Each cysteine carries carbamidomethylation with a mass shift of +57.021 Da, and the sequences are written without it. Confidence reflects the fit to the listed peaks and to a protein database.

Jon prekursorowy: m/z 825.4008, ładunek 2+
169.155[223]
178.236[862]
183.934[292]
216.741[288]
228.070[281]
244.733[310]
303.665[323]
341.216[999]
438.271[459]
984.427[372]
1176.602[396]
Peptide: DINMSNIHSEAPPPK
P(correct): 0.60
Next best: none close
Matched peaks:
* 341.22 = y3
* 438.27 = y4
* 1176.60 = y11

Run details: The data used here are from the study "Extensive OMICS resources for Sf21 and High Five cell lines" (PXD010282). Species in the dataset: Spodoptera frugiperda and Trichoplusia ni. The sample: strain: High Five; material: cells; extract: tryptic peptides, high pH reversed-phase prefractionated; method: MaxQuant Andromeda peak list, HCD FTMS. Digestion enzyme: trypsin. The peak lists were processed by MaxQuant, which moves fragments of known charge to their 1+ m/z.